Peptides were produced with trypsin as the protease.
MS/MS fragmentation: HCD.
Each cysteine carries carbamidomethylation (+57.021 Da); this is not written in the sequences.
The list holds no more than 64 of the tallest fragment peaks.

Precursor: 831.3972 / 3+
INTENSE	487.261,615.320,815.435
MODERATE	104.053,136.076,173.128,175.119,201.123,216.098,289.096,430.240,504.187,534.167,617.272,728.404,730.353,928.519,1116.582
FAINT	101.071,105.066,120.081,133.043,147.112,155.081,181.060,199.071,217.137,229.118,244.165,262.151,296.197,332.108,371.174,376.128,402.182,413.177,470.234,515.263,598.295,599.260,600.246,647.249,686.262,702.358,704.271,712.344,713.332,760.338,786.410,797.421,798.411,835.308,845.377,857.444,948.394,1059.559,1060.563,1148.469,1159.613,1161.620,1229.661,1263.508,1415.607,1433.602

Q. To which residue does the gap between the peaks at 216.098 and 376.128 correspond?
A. The spacing comes out at 160.030. That corresponds to cysteine (C) with carbamidomethylation, residue mass 160.031.

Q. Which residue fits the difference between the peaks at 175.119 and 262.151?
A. A gap of 87.032 fits serine (S), residue mass 87.032.

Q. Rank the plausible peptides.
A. SQCQLIDSSEDLGMISIQGPASR
Posterior probability: 99%
Competing matches: nothing close

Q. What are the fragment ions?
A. y1 at 175.119, y2 at 262.151, y4 at 430.240, y5 at 487.261, y6 at 615.320, y7 at 728.404, y8 at 815.435, y9 at 928.519, y10 at 1059.559, y11 at 1116.582, y12 at 1229.661, b2 at 216.098, b3 at 376.128, b4 at 504.187, b5 at 617.272, b6 at 730.353, b7 at 845.377, b11 at 1263.508, y5-NH3 at 470.234, y6-NH3 at 598.295, y8-H2O at 797.421, y8-NH3 at 798.411, b2-NH3 at 199.071, b5-H2O at 599.260, b5-NH3 at 600.246, b6-H2O at 712.344, b6-NH3 at 713.332, b13-H2O at 1415.607, a6 at 702.358, internal GP at 155.081, internal IS-CO at 173.128, internal IS at 201.123, internal ID at 229.118, internal QC at 289.096, internal SED at 332.108, internal CQL at 402.182, internal CQLI at 515.263, immonium Q at 101.071, immonium M at 104.053, immonium C(cam) at 133.043, y10 M+1 at 1060.563